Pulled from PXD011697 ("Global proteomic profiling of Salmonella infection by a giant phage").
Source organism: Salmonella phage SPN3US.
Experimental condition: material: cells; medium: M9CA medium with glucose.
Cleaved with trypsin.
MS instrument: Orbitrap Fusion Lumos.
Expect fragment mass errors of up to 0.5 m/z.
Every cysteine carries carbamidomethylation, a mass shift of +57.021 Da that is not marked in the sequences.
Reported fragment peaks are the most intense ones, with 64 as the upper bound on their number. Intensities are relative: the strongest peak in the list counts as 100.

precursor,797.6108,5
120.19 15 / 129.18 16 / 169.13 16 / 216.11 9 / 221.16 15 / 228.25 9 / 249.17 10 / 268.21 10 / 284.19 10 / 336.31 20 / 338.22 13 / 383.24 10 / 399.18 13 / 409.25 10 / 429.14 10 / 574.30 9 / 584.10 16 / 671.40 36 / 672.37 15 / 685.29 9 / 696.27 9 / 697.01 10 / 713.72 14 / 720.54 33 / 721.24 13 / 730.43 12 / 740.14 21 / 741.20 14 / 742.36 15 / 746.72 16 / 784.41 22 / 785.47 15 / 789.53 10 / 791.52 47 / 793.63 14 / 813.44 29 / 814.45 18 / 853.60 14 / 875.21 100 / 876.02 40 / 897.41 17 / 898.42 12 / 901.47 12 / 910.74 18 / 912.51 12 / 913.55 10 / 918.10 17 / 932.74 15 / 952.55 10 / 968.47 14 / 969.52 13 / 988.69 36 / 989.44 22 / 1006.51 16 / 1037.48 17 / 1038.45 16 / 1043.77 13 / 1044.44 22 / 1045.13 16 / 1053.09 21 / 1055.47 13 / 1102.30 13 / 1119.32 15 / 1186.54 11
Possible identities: {"TFLEHGVLASLNTDDPAVQGVDIIHEYHVAAPAAGLSR": "fairly high"}
Formula: C177H275N49O56; Mass error: -0.0 ppm; Cleavages seen: 16 of 37; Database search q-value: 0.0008; Measured neutral mass: 3983.018 Da
Ions assigned: y(6) at 574.30; y(7) at 671.40; y(7)++ at 336.31; y(8) at 742.36; y(9) at 813.44; y(10) at 912.51; y(14)++ at 740.14; y(17)++ at 910.74; y(19)++ at 988.69; y(21)++ at 1102.30; y(23)++ at 1186.54; y(23)+++ at 791.52; y(29)+++ at 1006.51; b(2) at 249.17; b(6) at 685.29; b(7) at 784.41; b(8) at 897.41; b(9) at 968.47; b(10) at 1055.47; b(10)-H2O at 1037.48; a(2) at 221.16; imm(F) at 120.19; y(7) 13C at 672.37; y(9) 13C at 814.45; b(8) 13C at 898.42